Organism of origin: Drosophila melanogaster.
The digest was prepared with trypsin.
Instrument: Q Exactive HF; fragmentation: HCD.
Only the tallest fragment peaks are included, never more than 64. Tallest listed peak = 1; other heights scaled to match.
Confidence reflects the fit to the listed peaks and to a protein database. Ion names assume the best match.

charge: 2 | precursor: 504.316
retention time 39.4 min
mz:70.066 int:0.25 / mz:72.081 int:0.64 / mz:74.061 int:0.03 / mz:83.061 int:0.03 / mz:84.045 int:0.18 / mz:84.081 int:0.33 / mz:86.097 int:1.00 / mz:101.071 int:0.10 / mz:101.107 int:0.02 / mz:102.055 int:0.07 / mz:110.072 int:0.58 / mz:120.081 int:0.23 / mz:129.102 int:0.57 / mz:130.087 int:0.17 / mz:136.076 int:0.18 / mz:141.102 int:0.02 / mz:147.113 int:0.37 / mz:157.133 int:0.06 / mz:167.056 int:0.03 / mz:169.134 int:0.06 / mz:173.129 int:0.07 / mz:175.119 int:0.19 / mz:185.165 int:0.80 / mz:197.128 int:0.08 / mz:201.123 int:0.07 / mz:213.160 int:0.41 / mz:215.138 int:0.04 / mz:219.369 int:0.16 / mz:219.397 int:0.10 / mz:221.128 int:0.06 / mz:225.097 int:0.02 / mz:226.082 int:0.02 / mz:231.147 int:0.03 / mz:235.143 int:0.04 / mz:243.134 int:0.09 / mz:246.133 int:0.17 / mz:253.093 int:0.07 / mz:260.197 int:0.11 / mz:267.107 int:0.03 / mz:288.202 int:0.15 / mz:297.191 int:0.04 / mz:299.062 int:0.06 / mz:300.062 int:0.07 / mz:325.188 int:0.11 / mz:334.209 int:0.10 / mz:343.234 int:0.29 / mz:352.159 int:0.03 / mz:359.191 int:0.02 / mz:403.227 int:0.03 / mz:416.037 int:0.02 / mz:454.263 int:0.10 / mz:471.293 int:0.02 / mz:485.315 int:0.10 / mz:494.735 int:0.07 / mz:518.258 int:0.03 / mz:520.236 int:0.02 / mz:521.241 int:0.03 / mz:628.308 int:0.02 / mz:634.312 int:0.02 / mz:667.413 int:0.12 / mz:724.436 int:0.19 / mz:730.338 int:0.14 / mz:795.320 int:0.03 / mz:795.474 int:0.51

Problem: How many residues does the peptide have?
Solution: Number of residues: 10.

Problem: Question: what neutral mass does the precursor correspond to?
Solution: With 1.00728 as the proton mass, (m/z − 1.00728) × 2 = 1006.617 Da.

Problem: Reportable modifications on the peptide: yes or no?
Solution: No.

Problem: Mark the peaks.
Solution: imm(P) at 70.066; imm(V) at 72.081; imm(Q-17) at 84.045; imm(K-17) at 84.081; imm(L/I) at 86.097; imm(Q) at 101.071; imm(K) at 101.107; y1-18 at 129.102; y1-17 at 130.087; y1 at 147.113; int PV-28 at 169.134; a2 at 185.165; int PV at 197.128; b2 at 213.160; int PVQ at 325.188; y6^2 at 334.209; y3 at 343.234; y4-17 at 454.263; y4 at 471.293; y6 at 667.413; y7 at 724.436; y8 at 795.474

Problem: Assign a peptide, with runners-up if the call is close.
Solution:
* VLAGPVQPVK [0.99]

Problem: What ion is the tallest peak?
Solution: m/z 86.097 is identified as imm(L/I), representing the immonium ion of leucine or isoleucine.